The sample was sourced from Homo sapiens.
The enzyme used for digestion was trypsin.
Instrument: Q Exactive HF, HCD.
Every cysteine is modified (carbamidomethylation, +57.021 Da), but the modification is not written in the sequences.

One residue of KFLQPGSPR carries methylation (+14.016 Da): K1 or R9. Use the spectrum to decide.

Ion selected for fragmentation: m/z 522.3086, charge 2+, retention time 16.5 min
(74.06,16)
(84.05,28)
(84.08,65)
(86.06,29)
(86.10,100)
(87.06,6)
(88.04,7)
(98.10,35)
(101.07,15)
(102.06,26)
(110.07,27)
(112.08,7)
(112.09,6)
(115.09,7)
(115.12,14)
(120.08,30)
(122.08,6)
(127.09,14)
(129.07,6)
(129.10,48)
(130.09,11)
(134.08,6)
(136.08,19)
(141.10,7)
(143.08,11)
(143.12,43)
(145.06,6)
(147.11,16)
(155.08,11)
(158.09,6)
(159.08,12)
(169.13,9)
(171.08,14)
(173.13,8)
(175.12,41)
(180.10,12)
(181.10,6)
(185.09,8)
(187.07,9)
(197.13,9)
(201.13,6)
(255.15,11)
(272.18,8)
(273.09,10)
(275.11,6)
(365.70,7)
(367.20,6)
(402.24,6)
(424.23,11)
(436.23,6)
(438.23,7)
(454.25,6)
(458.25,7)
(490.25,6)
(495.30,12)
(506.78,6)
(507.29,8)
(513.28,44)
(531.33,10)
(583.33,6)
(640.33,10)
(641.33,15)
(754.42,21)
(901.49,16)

With the modification at K1, the peptide reads K[+14.0157]FLQPGSPR. Supporting ion data: y1 at 175.12, y5 at 513.28 and y7 at 754.42. Fit: K1, not R9.

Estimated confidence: very likely, 90%
Explained peaks:
m/z 86.10: immonium L/I
m/z 513.28: y5
m/z 175.12: y1
m/z 120.08: immonium F
m/z 84.05: immonium Q-NH3
m/z 754.42: y7
m/z 901.49: y8
m/z 101.07: immonium Q
m/z 641.33: y6
m/z 115.12: a1
m/z 255.15: y2-NH3
m/z 531.33: b4
m/z 272.18: y2
m/z 158.09: y1-NH3